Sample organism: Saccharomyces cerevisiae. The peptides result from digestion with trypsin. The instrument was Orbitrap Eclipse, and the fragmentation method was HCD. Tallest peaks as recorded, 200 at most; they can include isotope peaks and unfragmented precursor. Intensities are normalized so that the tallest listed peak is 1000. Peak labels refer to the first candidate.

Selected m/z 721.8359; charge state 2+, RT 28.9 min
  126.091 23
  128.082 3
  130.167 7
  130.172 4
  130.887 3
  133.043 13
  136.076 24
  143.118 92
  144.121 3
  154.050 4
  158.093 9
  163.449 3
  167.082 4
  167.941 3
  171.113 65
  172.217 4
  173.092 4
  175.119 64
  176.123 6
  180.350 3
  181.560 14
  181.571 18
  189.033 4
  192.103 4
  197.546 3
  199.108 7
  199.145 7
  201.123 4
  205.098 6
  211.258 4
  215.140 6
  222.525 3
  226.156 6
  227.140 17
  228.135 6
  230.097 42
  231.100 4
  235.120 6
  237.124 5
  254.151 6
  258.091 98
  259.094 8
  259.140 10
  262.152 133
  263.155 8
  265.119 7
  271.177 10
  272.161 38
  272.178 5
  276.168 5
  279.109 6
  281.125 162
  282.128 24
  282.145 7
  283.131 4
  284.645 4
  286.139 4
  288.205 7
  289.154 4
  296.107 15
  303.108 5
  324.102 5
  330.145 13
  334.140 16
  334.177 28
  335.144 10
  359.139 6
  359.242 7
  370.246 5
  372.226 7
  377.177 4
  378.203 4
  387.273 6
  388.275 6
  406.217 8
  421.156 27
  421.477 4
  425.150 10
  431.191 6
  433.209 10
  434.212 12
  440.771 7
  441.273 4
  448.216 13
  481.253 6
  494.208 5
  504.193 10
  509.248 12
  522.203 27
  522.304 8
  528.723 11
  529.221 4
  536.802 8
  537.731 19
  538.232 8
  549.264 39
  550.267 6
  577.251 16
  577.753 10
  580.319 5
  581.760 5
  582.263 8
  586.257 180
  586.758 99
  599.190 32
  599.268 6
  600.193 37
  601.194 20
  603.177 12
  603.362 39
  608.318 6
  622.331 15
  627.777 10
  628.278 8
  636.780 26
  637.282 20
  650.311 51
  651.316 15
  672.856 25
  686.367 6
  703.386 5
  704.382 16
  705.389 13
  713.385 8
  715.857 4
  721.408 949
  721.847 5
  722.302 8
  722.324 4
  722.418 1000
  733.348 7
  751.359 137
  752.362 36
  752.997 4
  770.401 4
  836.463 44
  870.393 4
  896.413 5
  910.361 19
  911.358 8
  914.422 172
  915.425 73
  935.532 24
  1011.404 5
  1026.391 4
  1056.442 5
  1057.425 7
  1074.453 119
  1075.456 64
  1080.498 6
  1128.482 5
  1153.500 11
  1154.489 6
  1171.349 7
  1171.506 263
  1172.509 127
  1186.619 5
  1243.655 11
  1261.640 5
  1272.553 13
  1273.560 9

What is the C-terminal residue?
Arginine, R.

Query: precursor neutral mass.
Evaluating 2 × (m/z − 1.00728) gives 1441.657 Da.

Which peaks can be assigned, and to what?
133.043 is C(cam) immonium; 136.076 is Y immonium; 143.118 is a2; 144.121 is a2 13C; 158.093 is y1-17; 171.113 is b2; 173.092 is internal TA; 175.119 is y1; 176.123 is y1 13C; 199.108 is internal TP; 215.140 is internal IT; 230.097 is internal PC[+57.0215]-28; 231.100 is internal PC[+57.0215]-28 13C; 237.124 is internal YT-28; 254.151 is b3-18; 258.091 is internal PC[+57.0215]; 259.094 is internal PC[+57.0215] 13C; 262.152 is y2; 263.155 is y2 13C; 265.119 is internal YT; 272.161 is b3; 296.107 is internal C[+57.0215]Y-28; 324.102 is internal C[+57.0215]Y; 359.139 is internal TPC[+57.0215]; 377.177 is y3; 421.156 is internal PC[+57.0215]Y; 425.150 is internal C[+57.0215]YT; 431.191 is y4-17; 448.216 is y4; 522.203 is internal TPC[+57.0215]Y; 528.723 is y9-18(2+); 529.221 is y9-18(2+) 13C; 537.731 is y9(2+); 538.232 is y9(2+) 13C; 549.264 is y5; 550.267 is y5 13C; 577.251 is y10-18(2+); 577.753 is y10-18(2+) 13C; 586.257 is y10(2+); 586.758 is y10(2+) 13C; 627.777 is y11-18(2+); 628.278 is y11-18(2+) 13C; 636.780 is y11(2+); 637.282 is y11(2+) 13C; 650.311 is y6; 651.316 is y6 13C; 733.348 is y7-18; 751.359 is y7; 752.362 is y7 13C; 896.413 is y8-18; 914.422 is y8; 915.425 is y8 13C; 1056.442 is y9-18; 1057.425 is y9-17; 1074.453 is y9; 1075.456 is y9 13C; 1153.500 is y10-18; 1154.489 is y10-17; 1171.506 is y10; 1172.509 is y10 13C; 1272.553 is y11; 1273.560 is y11 13C

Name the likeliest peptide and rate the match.
GITPC[+57.0215]YTTTADSR (prob. 99%)